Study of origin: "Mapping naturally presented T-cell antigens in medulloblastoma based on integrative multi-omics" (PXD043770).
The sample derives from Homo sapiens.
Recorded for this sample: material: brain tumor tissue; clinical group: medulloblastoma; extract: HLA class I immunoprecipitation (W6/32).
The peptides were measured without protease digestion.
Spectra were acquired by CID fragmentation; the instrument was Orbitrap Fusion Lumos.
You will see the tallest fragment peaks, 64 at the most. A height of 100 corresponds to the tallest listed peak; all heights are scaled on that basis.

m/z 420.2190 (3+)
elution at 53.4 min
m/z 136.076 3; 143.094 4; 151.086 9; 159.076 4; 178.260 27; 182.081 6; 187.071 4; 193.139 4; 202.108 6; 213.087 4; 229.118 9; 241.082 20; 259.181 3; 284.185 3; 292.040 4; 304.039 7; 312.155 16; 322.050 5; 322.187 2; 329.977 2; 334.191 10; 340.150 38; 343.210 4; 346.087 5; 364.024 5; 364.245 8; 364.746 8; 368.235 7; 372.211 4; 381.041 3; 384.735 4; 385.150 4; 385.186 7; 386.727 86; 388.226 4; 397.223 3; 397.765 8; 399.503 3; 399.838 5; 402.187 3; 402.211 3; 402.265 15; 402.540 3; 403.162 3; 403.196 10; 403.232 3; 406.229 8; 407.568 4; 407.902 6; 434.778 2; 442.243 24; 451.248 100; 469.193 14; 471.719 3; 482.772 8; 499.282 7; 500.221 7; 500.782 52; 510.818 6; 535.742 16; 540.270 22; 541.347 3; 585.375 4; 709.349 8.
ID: EEVESLHLRF - confident, 99%
Calculated monoisotopic mass: 1257.6354 Da
Mass error: -0.1 ppm
Bond coverage: 5 of 9
Source protein: DnaJ homolog subfamily C member 13 (DNAJC13, O75165)
Residues: 352-361
Protein's organism: Homo sapiens
Neutral mass: 1257.635 Da
Order taken from the database: L6-L8, R9-F10
Ions assigned: 322.187 y2, 343.210 y5^2+, 386.727 y6^2+, 451.248 y7^2+, 500.782 y8^2+, 334.191 y8^3+, 442.243 y7-H2O^2+, 241.082 b2-H2O, 340.150 b3-H2O, 469.193 b4-H2O, 229.118 int(EV)